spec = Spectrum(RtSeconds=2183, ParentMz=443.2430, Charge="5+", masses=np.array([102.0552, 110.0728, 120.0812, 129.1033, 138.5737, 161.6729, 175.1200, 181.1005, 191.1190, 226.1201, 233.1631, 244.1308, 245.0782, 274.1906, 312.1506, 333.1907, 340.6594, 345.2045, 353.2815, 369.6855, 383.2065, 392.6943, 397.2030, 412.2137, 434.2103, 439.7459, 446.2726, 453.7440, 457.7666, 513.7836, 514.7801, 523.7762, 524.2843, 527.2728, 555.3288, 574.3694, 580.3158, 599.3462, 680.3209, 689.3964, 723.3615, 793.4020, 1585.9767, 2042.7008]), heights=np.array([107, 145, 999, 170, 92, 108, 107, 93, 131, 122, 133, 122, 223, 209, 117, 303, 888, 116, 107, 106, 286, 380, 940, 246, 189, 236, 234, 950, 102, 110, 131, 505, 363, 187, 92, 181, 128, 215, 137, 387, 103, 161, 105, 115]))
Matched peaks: 175.1200 is y1 +R; 333.1907 is y3 +AS; 446.2726 is y4 +I; 574.3694 is y5 +K; 689.3964 is y6 +D; 345.2045 is y6^2; 523.7762 is y9^2 +DEI; 580.3158 is y10^2 +L; 312.1506 is b5^2; 680.3209 is b6 +G; 340.6594 is b6^2; 793.4020 is b7 +I; 397.2030 is b7^2; 453.7440 is b8^2 +I; 527.2728 is b9^2 +F; 514.7801 is y9-18^2; 244.1308 is internal DK; 245.0782 is internal DE; 102.0552 is E immonium; 110.0728 is H immonium; 120.0812 is F immonium
Putative IDs:
1. RAEEHGIIFLDEIDKIASR - 0.99
PTMs: none
Formula: C97H158N28O31
Mass error: +6.2 ppm
Matched intensity: 65%
Cleavages seen: 11 of 18
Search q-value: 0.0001
Protein match: ATP-dependent protease ATPase subunit HslU (hslU, A0A1M6EY39)
Order not shown by the fragments: R1-H5, D11-I13, A17-S18

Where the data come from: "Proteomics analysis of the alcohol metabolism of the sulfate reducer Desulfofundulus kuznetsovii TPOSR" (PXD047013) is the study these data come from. Sample: Desulfofundulus sp. TPOSR. The sample: strain: TPOSR (DSM 110707); genome: GCF_011393055.1; material: cells; treatment: lactate (20 mM) as electron donor; time: mid-exponential phase. Proteins were subjected to digestion with trypsin. Acquired on Orbitrap Exploris 480 with HCD.